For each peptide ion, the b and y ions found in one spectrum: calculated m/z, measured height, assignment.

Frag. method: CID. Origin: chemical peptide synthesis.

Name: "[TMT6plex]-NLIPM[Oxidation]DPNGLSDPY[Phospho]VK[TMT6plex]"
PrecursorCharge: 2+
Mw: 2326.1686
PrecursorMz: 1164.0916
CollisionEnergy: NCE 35
peaks:
  - [344.213, 4, "b1"]
  - [376.276, 7, "y1"]
  - [457.297, 18, "b2"]
  - [475.344, 2, "y2"]
  - [570.381, 54, "b3"]
  - [718.374, 3, "y3"]
  - [814.469, 5, "b5"]
  - [815.427, 100, "y4"]
  - [879.405, 3, "y13^2+"]
  - [929.496, 64, "b6"]
  - [930.453, 37, "y5"]
  - [1017.486, 7, "y6"]
  - [1130.570, 2, "y7"]
  - [1140.592, 3, "b8"]
  - [1187.591, 3, "y8"]
  - [1301.634, 7, "y9"]
  - [1310.698, 3, "b10"]
  - [1397.730, 2, "b11"]
  - [1398.687, 55, "y10"]
  - [1512.757, 36, "b12"]
  - [1513.714, 41, "y11"]
  - [1660.749, 7, "y12"]
  - [1757.802, 22, "y13"]
  - [1951.907, 2, "b15"]

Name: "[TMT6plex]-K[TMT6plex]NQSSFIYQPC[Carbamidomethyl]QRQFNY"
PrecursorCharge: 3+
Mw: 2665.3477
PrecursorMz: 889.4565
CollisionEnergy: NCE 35
peaks:
  - [351.239, 2, "b2^2+"]
  - [415.268, 2, "b3^2+"]
  - [458.784, 7, "b4^2+"]
  - [502.300, 14, "b5^2+"]
  - [556.751, 8, "y8^2+"]
  - [571.251, 1, "y4"]
  - [575.835, 47, "b6^2+"]
  - [587.428, 2, "b1"]
  - [620.780, 2, "y9^2+"]
  - [632.377, 62, "b7^2+"]
  - [701.471, 5, "b2"]
  - [702.312, 3, "y10^2+"]
  - [713.908, 53, "b8^2+"]
  - [727.352, 5, "y5"]
  - [758.854, 2, "y11^2+"]
  - [777.938, 100, "b9^2+"]
  - [826.464, 3, "b10^2+"]
  - [829.530, 67, "b3"]
  - [832.388, 1, "y12^2+"]
  - [855.411, 5, "y6"]
  - [906.479, 1, "b11^2+"]
  - [916.562, 2, "b4"]
  - [970.509, 3, "b12^2+"]
  - [1003.594, 3, "b5"]
  - [1015.441, 5, "y7"]
  - [1040.471, 1, "y16^2+"]
  - [1048.559, 4, "b13^2+"]
  - [1112.494, 81, "y8"]
  - [1150.662, 5, "b6"]
  - [1186.123, 6, "b15^2+"]
  - [1240.553, 13, "y9"]
  - [1243.144, 3, "b16^2+"]
  - [1263.746, 7, "b7"]
  - [1403.616, 16, "y10"]
  - [1426.809, 6, "b8"]
  - [1516.700, 3, "y11"]
  - [1554.868, 6, "b9"]
  - [1663.769, 1, "y12"]

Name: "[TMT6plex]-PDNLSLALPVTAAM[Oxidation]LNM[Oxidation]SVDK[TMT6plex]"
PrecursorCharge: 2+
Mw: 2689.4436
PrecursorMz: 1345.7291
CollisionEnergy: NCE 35
peaks:
  - [376.276, 2, "y1"]
  - [442.250, 12, "b2"]
  - [491.303, 2, "y2"]
  - [556.293, 7, "b3"]
  - [669.377, 9, "b4"]
  - [677.403, 5, "y4"]
  - [756.409, 14, "b5"]
  - [824.439, 2, "y5"]
  - [869.493, 23, "b6"]
  - [938.481, 5, "y6"]
  - [940.530, 67, "b7"]
  - [1051.566, 2, "y7"]
  - [1053.614, 100, "b8"]
  - [1150.667, 2, "b9"]
  - [1198.601, 7, "y8"]
  - [1249.735, 12, "b10"]
  - [1269.638, 5, "y9"]
  - [1421.820, 5, "b12"]
  - [1441.723, 7, "y11"]
  - [1492.857, 7, "b13"]
  - [1637.844, 33, "y13"]
  - [1639.893, 7, "b14"]
  - [1750.928, 7, "y14"]
  - [1752.977, 2, "b15"]
  - [1821.965, 5, "y15"]

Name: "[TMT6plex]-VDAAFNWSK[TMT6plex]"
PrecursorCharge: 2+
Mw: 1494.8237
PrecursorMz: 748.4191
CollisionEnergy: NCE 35
peaks:
  - [329.239, 18, "b1"]
  - [376.276, 65, "y1"]
  - [382.219, 2, "y4^2+"]
  - [444.266, 100, "b2"]
  - [463.308, 35, "y2"]
  - [491.271, 13, "y6^2+"]
  - [515.303, 29, "b3"]
  - [526.790, 5, "y7^2+"]
  - [586.340, 45, "b4"]
  - [649.387, 67, "y3"]
  - [733.408, 82, "b5"]
  - [763.430, 58, "y4"]
  - [847.451, 45, "b6"]
  - [910.498, 42, "y5"]
  - [981.536, 29, "y6"]
  - [1033.530, 18, "b7"]
  - [1052.573, 69, "y7"]
  - [1120.562, 25, "b8"]
  - [1167.600, 36, "y8"]

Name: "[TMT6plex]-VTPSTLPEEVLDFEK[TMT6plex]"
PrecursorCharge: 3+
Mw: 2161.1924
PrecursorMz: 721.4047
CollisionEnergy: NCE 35
peaks:
  - [329.239, 23, "b1"]
  - [376.276, 98, "y1"]
  - [430.286, 16, "b2"]
  - [440.753, 3, "y5^2+"]
  - [490.287, 3, "y6^2+"]
  - [505.318, 100, "y2"]
  - [527.339, 2, "b3"]
  - [554.808, 2, "y7^2+"]
  - [614.371, 8, "b4"]
  - [619.329, 3, "y8^2+"]
  - [652.387, 50, "y3"]
  - [667.856, 16, "y9^2+"]
  - [767.414, 71, "y4"]
  - [818.438, 2, "y12^2+"]
  - [828.503, 90, "b6"]
  - [880.498, 27, "y5"]
  - [925.556, 3, "b7"]
  - [979.566, 3, "y6"]
  - [1054.598, 3, "b8"]
  - [1108.609, 2, "y7"]
  - [1183.641, 11, "b9"]
  - [1282.709, 8, "b10"]
  - [1395.793, 3, "b11"]
  - [1510.820, 3, "b12"]

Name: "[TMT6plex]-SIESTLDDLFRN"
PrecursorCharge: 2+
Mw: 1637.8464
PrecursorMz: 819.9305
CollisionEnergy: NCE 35
peaks:
  - [289.162, 4, "y2"]
  - [317.202, 10, "b1"]
  - [430.286, 10, "b2"]
  - [436.230, 4, "y3"]
  - [549.314, 92, "y4"]
  - [559.329, 31, "b3"]
  - [646.361, 11, "b4"]
  - [664.341, 86, "y5"]
  - [747.409, 16, "b5"]
  - [753.904, 40, "b11^2+"]
  - [779.368, 7, "y6"]
  - [860.493, 10, "b6"]
  - [892.452, 6, "y7"]
  - [975.520, 92, "b7"]
  - [993.500, 9, "y8"]
  - [1080.532, 26, "y9"]
  - [1090.547, 100, "b8"]
  - [1203.631, 13, "b9"]
  - [1209.575, 12, "y10"]
  - [1322.659, 10, "y11"]
  - [1350.699, 4, "b10"]

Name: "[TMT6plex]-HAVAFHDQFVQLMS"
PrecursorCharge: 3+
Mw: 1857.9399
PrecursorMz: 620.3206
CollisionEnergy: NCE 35
peaks:
  - [237.090, 2, "y2"]
  - [478.233, 2, "y4"]
  - [504.267, 15, "b7^2+"]
  - [568.296, 2, "b8^2+"]
  - [608.372, 4, "b4"]
  - [641.830, 3, "b9^2+"]
  - [691.364, 6, "b10^2+"]
  - [755.440, 53, "b5"]
  - [811.936, 100, "b12^2+"]
  - [852.428, 1, "y7"]
  - [877.456, 2, "b13^2+"]

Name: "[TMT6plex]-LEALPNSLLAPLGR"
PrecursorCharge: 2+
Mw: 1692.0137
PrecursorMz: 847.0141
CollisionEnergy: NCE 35
peaks:
  - [343.254, 9, "b1"]
  - [442.277, 11, "y4"]
  - [472.297, 28, "b2"]
  - [513.314, 8, "y5"]
  - [543.334, 44, "b3"]
  - [626.398, 6, "y6"]
  - [656.418, 66, "b4"]
  - [675.891, 1, "y13^2+"]
  - [739.482, 3, "y7"]
  - [753.471, 1, "b5"]
  - [826.515, 4, "y8"]
  - [867.514, 2, "b6"]
  - [940.557, 3, "y9"]
  - [954.546, 4, "b7"]
  - [1037.610, 100, "y10"]
  - [1067.630, 6, "b8"]
  - [1150.694, 16, "y11"]
  - [1180.714, 13, "b9"]
  - [1221.731, 24, "y12"]
  - [1251.751, 23, "b10"]
  - [1350.774, 19, "y13"]
  - [1518.909, 3, "b13"]

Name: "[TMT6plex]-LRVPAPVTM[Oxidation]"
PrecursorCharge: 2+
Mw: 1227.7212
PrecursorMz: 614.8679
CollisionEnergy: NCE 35
peaks:
  - [267.101, 25, "y2"]
  - [343.254, 4, "b1"]
  - [348.242, 2, "b4^2+"]
  - [383.760, 11, "b5^2+"]
  - [432.287, 22, "b6^2+"]
  - [463.222, 29, "y4"]
  - [481.821, 57, "b7^2+"]
  - [499.355, 10, "b2"]
  - [532.345, 100, "b8^2+"]
  - [534.259, 2, "y5"]
  - [598.424, 15, "b3"]
  - [631.312, 7, "y6"]
  - [695.477, 1, "b4"]
  - [730.380, 3, "y7"]
  - [766.514, 46, "b5"]
  - [886.482, 5, "y8"]
  - [962.635, 49, "b7"]
  - [1063.682, 13, "b8"]

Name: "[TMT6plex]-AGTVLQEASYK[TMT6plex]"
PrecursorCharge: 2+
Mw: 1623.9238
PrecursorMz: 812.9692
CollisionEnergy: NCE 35
peaks:
  - [301.207, 15, "b1"]
  - [358.229, 12, "b2"]
  - [376.276, 50, "y1"]
  - [459.276, 47, "b3"]
  - [539.339, 42, "y2"]
  - [558.345, 75, "b4"]
  - [583.835, 2, "y8^2+"]
  - [626.371, 60, "y3"]
  - [671.429, 75, "b5"]
  - [697.408, 100, "y4"]
  - [799.488, 54, "b6"]
  - [826.451, 46, "y5"]
  - [928.530, 67, "b7"]
  - [954.509, 66, "y6"]
  - [999.567, 36, "b8"]
  - [1067.593, 88, "y7"]
  - [1086.599, 30, "b9"]
  - [1166.662, 32, "y8"]
  - [1249.663, 14, "b10"]
  - [1267.710, 19, "y9"]
  - [1324.731, 43, "y10"]

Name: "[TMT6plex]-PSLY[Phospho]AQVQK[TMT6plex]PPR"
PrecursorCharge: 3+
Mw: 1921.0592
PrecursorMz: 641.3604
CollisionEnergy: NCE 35
peaks:
  - [272.172, 1, "y2"]
  - [327.223, 1, "b1"]
  - [363.745, 23, "y4^2+"]
  - [369.224, 43, "y3"]
  - [414.255, 7, "b2"]
  - [427.774, 16, "y5^2+"]
  - [477.308, 19, "y6^2+"]
  - [527.339, 8, "b3"]
  - [541.338, 6, "y7^2+"]
  - [576.856, 6, "y8^2+"]
  - [698.371, 7, "y9^2+"]
  - [726.482, 6, "y4"]
  - [754.913, 18, "y10^2+"]
  - [770.369, 15, "b4"]
  - [777.428, 100, "b9^2+"]
  - [798.429, 17, "y11^2+"]
  - [825.955, 10, "b10^2+"]
  - [841.406, 8, "b5"]
  - [854.541, 9, "y5"]
  - [874.481, 39, "b11^2+"]
  - [953.609, 2, "y6"]
  - [969.464, 10, "b6"]
  - [1068.533, 7, "b7"]
  - [1081.668, 1, "y7"]
  - [1152.705, 1, "y8"]
  - [1196.591, 6, "b8"]

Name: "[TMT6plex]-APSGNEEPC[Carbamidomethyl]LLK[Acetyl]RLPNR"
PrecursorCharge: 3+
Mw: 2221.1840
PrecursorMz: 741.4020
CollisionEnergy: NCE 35
peaks:
  - [301.207, 15, "b1"]
  - [328.204, 1, "y5^2+"]
  - [386.215, 8, "y3"]
  - [469.798, 1, "y7^2+"]
  - [485.292, 4, "b3"]
  - [499.299, 5, "y4"]
  - [526.340, 2, "y8^2+"]
  - [542.314, 2, "b4"]
  - [655.400, 100, "y5"]
  - [656.357, 39, "b5"]
  - [719.403, 38, "y11^2+"]
  - [783.925, 2, "y12^2+"]
  - [784.403, 2, "b12^2+"]
  - [785.399, 18, "b6"]
  - [825.505, 1, "y6"]
  - [840.946, 2, "y13^2+"]
  - [862.454, 11, "b13^2+"]
  - [869.457, 5, "y14^2+"]
  - [912.973, 2, "y15^2+"]
  - [914.442, 41, "b7"]
  - [918.996, 11, "b14^2+"]
  - [961.499, 92, "y16^2+"]
  - [967.522, 1, "b15^2+"]
  - [1011.494, 2, "b8"]
  - [1024.543, 11, "b16^2+"]
  - [1171.525, 1, "b9"]
  - [1308.757, 1, "y10"]
  - [1397.693, 1, "b11"]

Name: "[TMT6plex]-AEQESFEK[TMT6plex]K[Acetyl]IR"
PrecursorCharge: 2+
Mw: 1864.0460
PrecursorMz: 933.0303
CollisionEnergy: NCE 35
peaks:
  - [288.203, 2, "y2"]
  - [301.207, 13, "b1"]
  - [430.250, 41, "b2"]
  - [458.309, 10, "y3"]
  - [546.342, 2, "y6^2+"]
  - [558.308, 27, "b3"]
  - [589.858, 20, "y7^2+"]
  - [654.380, 8, "y8^2+"]
  - [687.351, 58, "b4"]
  - [704.380, 14, "b8^2+"]
  - [718.409, 42, "y9^2+"]
  - [774.383, 28, "b5"]
  - [782.930, 14, "y10^2+"]
  - [789.432, 66, "b9^2+"]
  - [815.566, 100, "y4"]
  - [845.974, 66, "b10^2+"]
  - [921.452, 8, "b6"]
  - [944.609, 14, "y5"]
  - [1050.494, 72, "b7"]
  - [1091.677, 22, "y6"]
  - [1178.709, 85, "y7"]
  - [1307.752, 29, "y8"]
  - [1407.752, 12, "b8"]
  - [1435.811, 37, "y9"]
  - [1564.853, 24, "y10"]
  - [1577.858, 17, "b9"]
  - [1690.942, 42, "b10"]

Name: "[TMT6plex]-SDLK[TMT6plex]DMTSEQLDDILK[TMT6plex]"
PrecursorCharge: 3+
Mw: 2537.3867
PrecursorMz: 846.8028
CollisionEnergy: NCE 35
peaks:
  - [317.202, 2, "b1"]
  - [376.276, 16, "y1"]
  - [432.229, 15, "b2"]
  - [451.789, 3, "b4^2+"]
  - [473.295, 2, "y6^2+"]
  - [489.360, 20, "y2"]
  - [509.303, 55, "b5^2+"]
  - [545.313, 2, "b3"]
  - [574.823, 8, "b6^2+"]
  - [601.845, 2, "y8^2+"]
  - [602.444, 34, "y3"]
  - [625.347, 10, "b7^2+"]
  - [668.863, 8, "b8^2+"]
  - [717.471, 29, "y4"]
  - [733.384, 22, "b9^2+"]
  - [797.413, 62, "b10^2+"]
  - [818.919, 5, "y12^2+"]
  - [832.498, 29, "y5"]
  - [853.955, 5, "b11^2+"]
  - [902.571, 6, "b4"]
  - [911.469, 63, "b12^2+"]
  - [945.582, 14, "y6"]
  - [968.982, 100, "b13^2+"]
  - [997.548, 3, "y13^2+"]
  - [1017.598, 9, "b5"]
  - [1025.524, 21, "b14^2+"]
  - [1054.090, 28, "y14^2+"]
  - [1073.640, 7, "y7"]
  - [1082.066, 16, "b15^2+"]
  - [1111.603, 2, "y15^2+"]
  - [1148.639, 2, "b6"]
  - [1202.683, 3, "y8"]
  - [1249.686, 2, "b7"]
  - [1289.715, 5, "y9"]
  - [1390.763, 4, "y10"]
  - [1465.761, 2, "b9"]
  - [1521.803, 9, "y11"]